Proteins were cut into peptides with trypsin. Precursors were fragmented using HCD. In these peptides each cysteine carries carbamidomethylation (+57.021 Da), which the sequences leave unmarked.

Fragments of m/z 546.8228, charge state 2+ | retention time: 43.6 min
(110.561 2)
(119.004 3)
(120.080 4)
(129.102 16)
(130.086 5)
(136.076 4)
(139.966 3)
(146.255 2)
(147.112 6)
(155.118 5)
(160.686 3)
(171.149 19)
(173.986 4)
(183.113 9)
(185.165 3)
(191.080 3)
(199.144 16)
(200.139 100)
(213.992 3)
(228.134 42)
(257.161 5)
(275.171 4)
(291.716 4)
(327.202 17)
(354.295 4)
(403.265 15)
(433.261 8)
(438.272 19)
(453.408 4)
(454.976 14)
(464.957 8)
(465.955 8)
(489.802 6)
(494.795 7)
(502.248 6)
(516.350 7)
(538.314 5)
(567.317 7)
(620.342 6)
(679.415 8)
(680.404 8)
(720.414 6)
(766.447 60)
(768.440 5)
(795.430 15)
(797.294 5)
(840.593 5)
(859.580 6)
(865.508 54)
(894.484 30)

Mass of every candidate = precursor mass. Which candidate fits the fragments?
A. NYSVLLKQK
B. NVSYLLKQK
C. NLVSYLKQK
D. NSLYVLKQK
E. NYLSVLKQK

C (NLVSYLKQK).

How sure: 99%
Explained peaks: 129.102 (y1-H2O) | 130.086 (y1-NH3) | 136.076 (Y immonium) | 147.112 (y1) | 200.139 (a2) | 228.134 (b2) | 257.161 (y2-H2O) | 275.171 (y2) | 327.202 (b3) | 403.265 (y3) | 433.261 (y7²⁺) | 489.802 (y8²⁺) | 516.350 (y4) | 538.314 (prec-NH3²⁺) | 679.415 (y5) | 766.447 (y6) | 865.508 (y7)